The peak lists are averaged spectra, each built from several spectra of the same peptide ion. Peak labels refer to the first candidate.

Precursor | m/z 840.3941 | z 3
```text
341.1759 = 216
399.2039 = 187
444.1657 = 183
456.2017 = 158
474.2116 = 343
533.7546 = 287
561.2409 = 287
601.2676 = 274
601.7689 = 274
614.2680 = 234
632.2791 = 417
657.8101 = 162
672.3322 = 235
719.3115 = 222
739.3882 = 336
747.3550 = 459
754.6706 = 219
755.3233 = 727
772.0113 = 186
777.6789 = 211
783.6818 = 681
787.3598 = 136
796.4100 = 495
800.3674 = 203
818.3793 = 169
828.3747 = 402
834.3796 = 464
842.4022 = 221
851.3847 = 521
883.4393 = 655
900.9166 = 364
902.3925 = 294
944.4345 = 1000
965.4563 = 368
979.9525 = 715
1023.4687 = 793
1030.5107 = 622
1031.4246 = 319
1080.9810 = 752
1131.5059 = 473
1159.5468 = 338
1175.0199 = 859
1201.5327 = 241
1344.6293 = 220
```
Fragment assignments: 399.2039 = y(3)+, 672.3322 = y(6)+, 787.3598 = y(7)+, 902.3925 = y(8)+, 1031.4246 = y(9)+, 1201.5327 = y(11)+, 601.2676 = y(11)++, 657.8101 = y(12)++, 851.3847 = y(15)++, 900.9166 = y(16)++, 944.4345 = y(17)++, 979.9525 = y(18)++, 1023.4687 = y(19)++, 1080.9810 = y(20)++, 1131.5059 = y(21)++, 754.6706 = y(21)+++, 1175.0199 = y(22)++, 783.6818 = y(22)+++, 474.2116 = b(5)+, 561.2409 = b(6)+, 632.2791 = b(7)+, 719.3115 = b(8)+, 818.3793 = b(9)+, 341.1759 = b(4)-H2O+, 456.2017 = b(5)-H2O+, 614.2680 = b(7)-H2O+, 800.3674 = b(9)-H2O+, 834.3796 = p-H2O+++, 601.7689 = y(11)++ isotope
First choice: GISTDSASVNC(cam)LLGLEDDSSVHSR, 0.99
Theoretical neutral mass: 2518.1606 Da
Explained intensity: 66%
Bonds covered: 15 of 23

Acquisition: The specimen is from Zea mays. The peptide ions were fragmented by CID.